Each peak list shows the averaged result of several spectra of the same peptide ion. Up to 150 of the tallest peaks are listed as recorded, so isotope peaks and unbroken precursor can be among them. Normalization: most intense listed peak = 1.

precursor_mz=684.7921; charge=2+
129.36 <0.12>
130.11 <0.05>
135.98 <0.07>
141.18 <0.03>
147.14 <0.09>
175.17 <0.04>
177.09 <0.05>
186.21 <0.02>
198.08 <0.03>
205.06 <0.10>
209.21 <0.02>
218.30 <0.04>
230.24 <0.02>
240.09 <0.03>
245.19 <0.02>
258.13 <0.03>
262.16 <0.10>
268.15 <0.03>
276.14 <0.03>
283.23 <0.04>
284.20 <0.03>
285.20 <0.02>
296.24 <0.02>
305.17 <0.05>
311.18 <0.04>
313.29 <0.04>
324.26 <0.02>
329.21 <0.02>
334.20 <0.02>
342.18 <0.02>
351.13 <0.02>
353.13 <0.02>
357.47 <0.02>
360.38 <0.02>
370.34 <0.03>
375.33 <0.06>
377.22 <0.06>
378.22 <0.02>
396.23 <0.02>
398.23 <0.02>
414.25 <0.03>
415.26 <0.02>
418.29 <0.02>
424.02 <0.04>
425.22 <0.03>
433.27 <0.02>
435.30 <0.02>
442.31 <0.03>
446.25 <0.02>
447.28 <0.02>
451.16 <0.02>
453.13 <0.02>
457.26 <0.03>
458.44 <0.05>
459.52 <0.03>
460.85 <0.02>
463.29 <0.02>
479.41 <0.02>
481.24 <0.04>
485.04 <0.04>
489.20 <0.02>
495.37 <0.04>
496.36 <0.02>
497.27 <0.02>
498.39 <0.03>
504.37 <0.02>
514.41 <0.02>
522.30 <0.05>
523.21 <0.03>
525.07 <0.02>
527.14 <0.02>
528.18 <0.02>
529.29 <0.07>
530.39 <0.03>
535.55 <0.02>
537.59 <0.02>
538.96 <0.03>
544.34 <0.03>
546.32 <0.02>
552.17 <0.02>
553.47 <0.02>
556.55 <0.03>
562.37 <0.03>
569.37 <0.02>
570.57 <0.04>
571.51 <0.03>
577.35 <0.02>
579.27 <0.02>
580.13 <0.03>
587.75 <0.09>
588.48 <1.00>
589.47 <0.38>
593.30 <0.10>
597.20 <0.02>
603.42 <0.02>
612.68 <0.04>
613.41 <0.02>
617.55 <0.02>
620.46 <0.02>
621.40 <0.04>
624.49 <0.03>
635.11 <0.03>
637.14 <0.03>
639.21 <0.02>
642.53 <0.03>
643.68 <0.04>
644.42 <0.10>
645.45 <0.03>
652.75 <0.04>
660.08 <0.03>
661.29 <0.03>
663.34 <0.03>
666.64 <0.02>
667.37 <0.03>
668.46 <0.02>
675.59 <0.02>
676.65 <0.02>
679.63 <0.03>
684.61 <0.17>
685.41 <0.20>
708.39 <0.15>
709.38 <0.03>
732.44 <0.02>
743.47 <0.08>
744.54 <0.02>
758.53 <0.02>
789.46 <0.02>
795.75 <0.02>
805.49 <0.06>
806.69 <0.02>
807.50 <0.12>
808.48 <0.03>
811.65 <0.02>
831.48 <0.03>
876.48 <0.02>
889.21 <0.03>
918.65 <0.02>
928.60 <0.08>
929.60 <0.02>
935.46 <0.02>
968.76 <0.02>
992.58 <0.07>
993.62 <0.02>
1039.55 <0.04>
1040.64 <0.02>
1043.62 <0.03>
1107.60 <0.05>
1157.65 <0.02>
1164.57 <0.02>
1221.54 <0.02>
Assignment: M[+15.9949]GGDGQVDAM[+15.9949]LDK
Estimated confidence: 0.99
PTMs: oxidation on M1 and oxidation on M10 | Intensity explained: 20% | Cleavages seen: 10 of 12 | Stretches of unproven order: G3-D4, L11-D12
Labelled peaks: 708.39 [y6]; 807.50 [y7]; 644.42 [b7-NH3]; 593.30 [y5]; 262.16 [b3 or y2]; 205.06 [b2]; 147.14 [y1]; 992.58 [y9]; 377.22 [b4]; 375.33 [y3]; 177.09 [a2]; 130.11 [y1-NH3]; 522.30 [y4]; 808.48 [y7 isotope]; 661.29 [b7]; 709.38 [y6 isotope]; 544.34 [b6-H2O]; 645.45 [b7-NH3 isotope]; 993.62 [y9 isotope]; 935.46 [y8]; 1164.57 [y11]; 1221.54 [y12]; 378.22 [b4 isotope]

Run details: Species of origin: Zea mays. How were the ions fragmented? By HCD. MS2 resolution: low (0.5 m/z tolerance).